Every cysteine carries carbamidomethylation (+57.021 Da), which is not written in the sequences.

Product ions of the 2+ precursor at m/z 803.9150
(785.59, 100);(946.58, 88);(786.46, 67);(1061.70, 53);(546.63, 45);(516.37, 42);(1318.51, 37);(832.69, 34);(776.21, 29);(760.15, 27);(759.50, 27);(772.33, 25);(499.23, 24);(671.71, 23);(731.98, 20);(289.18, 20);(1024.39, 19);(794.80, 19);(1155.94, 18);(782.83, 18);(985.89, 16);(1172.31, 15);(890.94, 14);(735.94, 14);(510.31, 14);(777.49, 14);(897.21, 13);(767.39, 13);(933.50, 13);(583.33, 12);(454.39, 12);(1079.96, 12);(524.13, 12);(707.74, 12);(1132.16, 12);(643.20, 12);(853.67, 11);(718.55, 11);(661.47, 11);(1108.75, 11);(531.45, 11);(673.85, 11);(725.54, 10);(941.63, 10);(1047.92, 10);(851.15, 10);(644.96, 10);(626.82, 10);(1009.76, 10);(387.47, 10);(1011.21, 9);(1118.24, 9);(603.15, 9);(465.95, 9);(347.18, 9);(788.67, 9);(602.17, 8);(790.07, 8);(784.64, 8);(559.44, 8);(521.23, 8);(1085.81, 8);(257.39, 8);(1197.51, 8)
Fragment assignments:
289.18,y3
946.58,y10
1061.70,y11
531.45,y11++
661.47,b6
546.63,y6 or b5
Candidate: VFDALDPFGVSAVGGR
Estimated probability: 0.90
Calculated mass: 1605.8151 Da | Error: +0.2 ppm | Backbone bonds with an ion: 3 of 15 | Residues the ladder does not order: V1-L5, P7-V13, G14-R16

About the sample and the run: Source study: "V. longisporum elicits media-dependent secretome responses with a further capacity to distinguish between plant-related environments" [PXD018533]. Organism: Verticillium longisporum. The sample: strain: Vl43; material: culture supernatant (exoproteome); medium: simulated xylem medium; time: 4 days in test medium after 4 days pre-culture. The peptides result from digestion with trypsin. MS/MS on LTQ Orbitrap Velos, fragmentation by CID. Fragment masses are of low resolution, good to about 0.5 m/z.